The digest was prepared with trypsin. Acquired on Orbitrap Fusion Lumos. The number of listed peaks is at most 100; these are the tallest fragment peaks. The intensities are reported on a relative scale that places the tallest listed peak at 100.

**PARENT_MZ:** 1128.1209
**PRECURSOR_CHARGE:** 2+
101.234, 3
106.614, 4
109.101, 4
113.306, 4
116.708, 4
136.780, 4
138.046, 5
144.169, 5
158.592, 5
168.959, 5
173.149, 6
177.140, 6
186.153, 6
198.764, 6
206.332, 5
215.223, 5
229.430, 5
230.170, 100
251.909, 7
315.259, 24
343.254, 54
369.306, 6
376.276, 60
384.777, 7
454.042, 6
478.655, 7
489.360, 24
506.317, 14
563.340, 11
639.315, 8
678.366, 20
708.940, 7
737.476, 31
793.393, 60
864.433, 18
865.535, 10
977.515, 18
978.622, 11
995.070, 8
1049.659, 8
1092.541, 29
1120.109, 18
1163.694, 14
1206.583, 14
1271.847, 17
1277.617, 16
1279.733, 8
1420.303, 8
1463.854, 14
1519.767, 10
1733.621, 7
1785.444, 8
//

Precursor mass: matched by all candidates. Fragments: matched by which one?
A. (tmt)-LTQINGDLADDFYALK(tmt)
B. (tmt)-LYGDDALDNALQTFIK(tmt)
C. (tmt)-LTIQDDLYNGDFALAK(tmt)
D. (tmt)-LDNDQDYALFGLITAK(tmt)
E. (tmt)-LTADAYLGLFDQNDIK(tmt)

The answer is B. Matched b and y fragment ions: 3 for A, 17 for B, 2 for C, 4 for D and 3 for E.

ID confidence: 0.99
What each peak is: 376.276 [y(1)], 489.360 [y(2)], 737.476 [y(4)], 865.535 [y(5)], 978.622 [y(6)], 1049.659 [y(7)], 1163.694 [y(8)], 343.254 [b(1)], 506.317 [b(2)], 563.340 [b(3)], 678.366 [b(4)], 793.393 [b(5)], 864.433 [b(6)], 977.515 [b(7)], 1092.541 [b(8)], 1206.583 [b(9)], 1277.617 [b(10)], 315.259 [a(1)], 230.170 [cleaved tag]